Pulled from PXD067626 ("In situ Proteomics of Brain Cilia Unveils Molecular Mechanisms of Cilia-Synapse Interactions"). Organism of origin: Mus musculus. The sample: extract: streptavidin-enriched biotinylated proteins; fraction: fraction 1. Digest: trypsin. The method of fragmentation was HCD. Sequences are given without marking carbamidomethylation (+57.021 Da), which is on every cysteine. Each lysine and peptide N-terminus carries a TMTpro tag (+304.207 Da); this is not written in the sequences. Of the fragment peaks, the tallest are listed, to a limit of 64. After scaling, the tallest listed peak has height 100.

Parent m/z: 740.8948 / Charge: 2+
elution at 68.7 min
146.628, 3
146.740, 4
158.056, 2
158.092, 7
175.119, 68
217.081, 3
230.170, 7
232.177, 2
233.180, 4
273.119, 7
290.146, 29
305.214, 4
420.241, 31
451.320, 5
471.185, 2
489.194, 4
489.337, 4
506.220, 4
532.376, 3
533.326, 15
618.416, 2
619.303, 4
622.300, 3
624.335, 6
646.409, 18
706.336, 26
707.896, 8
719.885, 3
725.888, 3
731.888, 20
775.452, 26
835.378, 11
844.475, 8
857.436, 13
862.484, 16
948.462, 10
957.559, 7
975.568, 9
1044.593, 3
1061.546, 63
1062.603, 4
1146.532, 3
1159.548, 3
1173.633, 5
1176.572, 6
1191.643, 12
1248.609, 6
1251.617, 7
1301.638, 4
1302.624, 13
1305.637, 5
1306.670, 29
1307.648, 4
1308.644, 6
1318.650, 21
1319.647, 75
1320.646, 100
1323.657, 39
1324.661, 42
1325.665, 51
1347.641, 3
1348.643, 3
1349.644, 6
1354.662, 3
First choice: DLIESLSEDR (0.99)
Chemical formula: C56[13C]7H106N14[15N]2O24; Matched intensity: 48%; Backbone bonds with an ion: 9 of 9; Organism: Mus musculus
Fragment matches:
146.628, 3 "unassigned"
146.740, 4 "unassigned"
158.056, 2 "unassigned"
158.092, 7 "y1-NH3"
175.119, 68 "y1"
217.081, 3 "internal ES"
230.170, 7 "unassigned"
232.177, 2 "unassigned"
233.180, 4 "unassigned"
273.119, 7 "y2-NH3"
290.146, 29 "y2"
305.214, 4 "cleaved tag"
420.241, 31 "b1"
451.320, 5 "unassigned"
471.185, 2 "unassigned"
489.194, 4 "y4-NH3"
489.337, 4 "unassigned"
506.220, 4 "y4"
532.376, 3 "unassigned"
533.326, 15 "b2"
618.416, 2 "a3"
619.303, 4 "y5"
622.300, 3 "unassigned"
624.335, 6 "unassigned"
646.409, 18 "b3"
706.336, 26 "y6"
707.896, 8 "unassigned"
719.885, 3 "unassigned"
725.888, 3 "unassigned"
731.888, 20 "precursor-H2O^2"
775.452, 26 "b4"
835.378, 11 "y7"
844.475, 8 "b5-H2O"
857.436, 13 "unassigned"
862.484, 16 "b5"
948.462, 10 "y8"
957.559, 7 "b6-H2O"
975.568, 9 "b6"
1044.593, 3 "b7-H2O"
1061.546, 63 "y9"
1062.603, 4 "b7"
1146.532, 3 "unassigned"
1159.548, 3 "unassigned"
1173.633, 5 "b8-H2O"
1176.572, 6 "unassigned"
1191.643, 12 "b8"
1248.609, 6 "unassigned"
1251.617, 7 "unassigned"
1301.638, 4 "unassigned"
1302.624, 13 "unassigned"
1305.637, 5 "unassigned"
1306.670, 29 "b9"
1307.648, 4 "unassigned"
1308.644, 6 "unassigned"
1318.650, 21 "unassigned"
1319.647, 75 "unassigned"
1320.646, 100 "unassigned"
1323.657, 39 "unassigned"
1324.661, 42 "unassigned"
1325.665, 51 "unassigned"
1347.641, 3 "unassigned"
1348.643, 3 "unassigned"
1349.644, 6 "unassigned"
1354.662, 3 "unassigned"